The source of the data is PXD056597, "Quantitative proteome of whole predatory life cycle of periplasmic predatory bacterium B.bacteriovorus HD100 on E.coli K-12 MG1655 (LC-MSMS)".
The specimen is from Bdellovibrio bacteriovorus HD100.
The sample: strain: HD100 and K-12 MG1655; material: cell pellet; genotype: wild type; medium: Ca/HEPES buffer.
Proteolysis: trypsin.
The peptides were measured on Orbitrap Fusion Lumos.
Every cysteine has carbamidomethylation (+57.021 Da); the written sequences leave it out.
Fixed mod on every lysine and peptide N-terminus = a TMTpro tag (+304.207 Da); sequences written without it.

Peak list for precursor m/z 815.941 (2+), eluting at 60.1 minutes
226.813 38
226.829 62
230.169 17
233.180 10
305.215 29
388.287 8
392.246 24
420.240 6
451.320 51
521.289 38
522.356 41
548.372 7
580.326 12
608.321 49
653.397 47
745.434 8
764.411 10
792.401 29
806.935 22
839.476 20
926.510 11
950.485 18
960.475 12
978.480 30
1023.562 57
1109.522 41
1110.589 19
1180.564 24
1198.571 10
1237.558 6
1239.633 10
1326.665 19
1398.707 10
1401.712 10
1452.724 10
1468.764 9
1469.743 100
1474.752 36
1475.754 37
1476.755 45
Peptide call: SESPSWMAK (secure)
Calculated mass: 1629.8682 Da
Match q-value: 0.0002
Source protein: Ribosome maturation factor RimP (rimP, Q6MMS8)
Residues: 2-10
Taxon: Bdellovibrio bacteriovorus
Observed mass: 1629.867 Da
Order not shown by the fragments: none
Annotated peaks: 305.215 [tag ion], 392.246 [b1], 420.240 [y4^2+], 451.320 [y1], 521.289 [b2], 522.356 [y2], 580.326 [a3], 608.321 [b3], 653.397 [y3], 764.411 [a5], 792.401 [b5], 806.935 [precursor-18^2+], 839.476 [y4], 926.510 [y5], 950.485 [a6], 960.475 [b6-18], 978.480 [b6], 1023.562 [y6], 1109.522 [b7], 1110.589 [y7], 1180.564 [b8], 1239.633 [y8]